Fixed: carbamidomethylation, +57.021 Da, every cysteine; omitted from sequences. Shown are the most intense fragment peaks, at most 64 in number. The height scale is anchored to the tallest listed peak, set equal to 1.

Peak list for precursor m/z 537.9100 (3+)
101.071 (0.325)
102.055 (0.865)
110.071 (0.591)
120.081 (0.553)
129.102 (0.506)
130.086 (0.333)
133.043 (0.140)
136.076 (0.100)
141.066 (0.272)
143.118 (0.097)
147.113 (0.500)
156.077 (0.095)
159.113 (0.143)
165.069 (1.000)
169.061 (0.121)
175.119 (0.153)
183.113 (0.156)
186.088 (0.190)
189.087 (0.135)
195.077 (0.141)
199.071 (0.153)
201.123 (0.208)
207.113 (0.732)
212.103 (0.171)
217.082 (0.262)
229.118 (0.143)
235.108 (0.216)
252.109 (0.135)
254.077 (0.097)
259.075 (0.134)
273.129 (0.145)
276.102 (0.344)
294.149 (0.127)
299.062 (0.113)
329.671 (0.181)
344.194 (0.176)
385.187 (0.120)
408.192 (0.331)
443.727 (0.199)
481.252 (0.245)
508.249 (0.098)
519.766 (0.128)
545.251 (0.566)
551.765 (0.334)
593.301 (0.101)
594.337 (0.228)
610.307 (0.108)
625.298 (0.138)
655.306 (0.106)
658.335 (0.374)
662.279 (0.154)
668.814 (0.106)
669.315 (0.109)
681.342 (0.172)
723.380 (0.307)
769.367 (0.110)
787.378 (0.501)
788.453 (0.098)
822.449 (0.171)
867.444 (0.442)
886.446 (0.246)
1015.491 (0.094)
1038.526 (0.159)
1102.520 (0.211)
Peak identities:
* 102.055 = immonium E
* 207.113 = internal SF-CO
* 110.071 = immonium H
* 545.251 = y4
* 120.081 = immonium F
* 129.102 = y1-H2O
* 787.378 = y6
* 147.113 = y1
* 658.335 = y5
* 276.102 = b2
* 551.765 = y9²⁺
* 130.086 = y1-NH3
* 408.192 = y3
* 101.071 = immonium Q
* 723.380 = y6-CH4SO
* 217.082 = internal SE
* 886.446 = y7
* 481.252 = y4-CH4SO
* 594.337 = y5-CH4SO
* 235.108 = internal SF
* 1102.520 = y9
* 201.123 = internal EV-CO
* 443.727 = y7²⁺
* 329.671 = y5²⁺
* 344.194 = y3-CH4SO
* 212.103 = b2-CH4SO
* 822.449 = y7-CH4SO
* 1038.526 = y9-CH4SO
* 662.279 = b6-CH4SO
* 199.071 = internal SE-H2O
* 273.129 = y4²⁺
* 229.118 = internal EV
* 625.298 = y10²⁺
* 252.109 = internal HN
* 189.087 = internal SE-CO
* 259.075 = b2-NH3
* 519.766 = y9-CH4SO²⁺
* 294.149 = y2
* 385.187 = y6-H2O²⁺
* 769.367 = y6-H2O
* 669.315 = y11²⁺+i
* 668.814 = y11²⁺
* 593.301 = y10-CH4SO²⁺
* 508.249 = y8²⁺
* 1015.491 = y8
Interpretation: M[Oxidation]QSFSEVELHNM[Oxidation]K (prob. 99%)
Chemical formula: C67H106N18O24S2
Mass error: +0.8 ppm
Matched intensity: 76%
Cleavages seen: 11 of 12
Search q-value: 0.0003
From protein: Dystroglycan 1 (Dag1, Q62165)
Organism: Mus musculus
Stretches of unproven order: M1-Q2

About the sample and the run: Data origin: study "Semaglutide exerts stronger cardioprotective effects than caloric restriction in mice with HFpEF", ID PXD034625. The sample comes from Mus musculus. Experimental condition: material: blood plasma. Cleavage enzyme: trypsin. Fragmentation by HCD.